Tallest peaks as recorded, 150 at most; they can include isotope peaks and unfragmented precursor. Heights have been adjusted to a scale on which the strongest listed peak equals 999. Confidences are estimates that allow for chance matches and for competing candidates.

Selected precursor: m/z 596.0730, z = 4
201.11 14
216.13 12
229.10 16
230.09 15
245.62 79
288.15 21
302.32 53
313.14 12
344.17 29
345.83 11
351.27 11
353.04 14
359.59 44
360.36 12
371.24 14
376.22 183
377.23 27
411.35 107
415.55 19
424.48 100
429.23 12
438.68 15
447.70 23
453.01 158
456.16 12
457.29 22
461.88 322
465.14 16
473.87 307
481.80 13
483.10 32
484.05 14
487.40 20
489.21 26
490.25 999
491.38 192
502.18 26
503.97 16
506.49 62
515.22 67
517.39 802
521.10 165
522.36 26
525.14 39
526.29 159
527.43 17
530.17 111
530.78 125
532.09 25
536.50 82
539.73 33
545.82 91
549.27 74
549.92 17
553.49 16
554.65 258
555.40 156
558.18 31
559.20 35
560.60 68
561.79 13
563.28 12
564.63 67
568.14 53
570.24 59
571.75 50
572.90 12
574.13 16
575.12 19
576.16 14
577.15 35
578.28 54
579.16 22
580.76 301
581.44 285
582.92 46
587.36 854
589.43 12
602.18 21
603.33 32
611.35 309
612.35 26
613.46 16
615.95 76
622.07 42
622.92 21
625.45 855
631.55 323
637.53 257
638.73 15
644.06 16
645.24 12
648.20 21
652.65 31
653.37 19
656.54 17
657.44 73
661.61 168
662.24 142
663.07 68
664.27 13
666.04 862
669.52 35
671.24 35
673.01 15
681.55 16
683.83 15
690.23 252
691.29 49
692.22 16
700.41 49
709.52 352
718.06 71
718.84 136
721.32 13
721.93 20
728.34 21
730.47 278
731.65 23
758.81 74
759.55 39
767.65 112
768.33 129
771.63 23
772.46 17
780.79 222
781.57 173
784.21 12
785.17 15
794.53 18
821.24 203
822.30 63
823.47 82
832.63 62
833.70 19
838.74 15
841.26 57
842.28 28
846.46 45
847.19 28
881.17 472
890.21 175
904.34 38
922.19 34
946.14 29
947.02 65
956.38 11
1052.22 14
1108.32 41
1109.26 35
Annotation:
y1: 376.22
y2: 490.25
y3: 603.33
y5(2+): 424.48
y6(2+): 473.87
y7(2+): 530.17
y8(2+): 580.76
y9(2+): 637.53
y10(2+): 666.04
y11(2+): 730.47
y12(2+): 780.79
y13(2+): 846.46
b3: 577.15
b4: 690.23
b5: 821.24
b7(2+): 526.29
b8: 1108.32
b8(2+): 554.65
b9(2+): 611.35
b10(2+): 661.61
b11(2+): 718.84
b12(2+): 768.33
b14(2+): 890.21
b3-18: 559.20
b6-18: 904.34
b8-18(2+): 545.82
b11-18(2+): 709.52
b13-18(2+): 823.47
b14-18(2+): 881.17
a3: 549.27
b6(2+) or b2: 461.88
y1 iso1: 377.23
y2 iso1: 491.38
b4 iso1: 691.29
b5 iso1: 822.30
b8 iso1: 1109.26
Call: [+229.1629]-MTDIMTEGITIVEDINK[+229.1629]
Assignment confidence: 99%
Molecular formula: C97[13C]8H179N21[15N]2O34S2; Theoretical neutral mass: 2380.2635 Da; Backbone bonds with an ion: 13 of 16; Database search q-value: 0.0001; From protein: Syntaxin-binding protein 1 (Stxbp1, O08599); Protein positions: 47-63; Order not fixed by the main ion series: M1-D3, E13-D14

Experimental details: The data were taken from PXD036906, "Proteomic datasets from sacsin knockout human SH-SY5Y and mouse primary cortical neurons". Derived from Mus musculus. Enzyme: trypsin. Peptides were fragmented with CID. Fragments were measured at unit resolution, so match them within 0.5 m/z.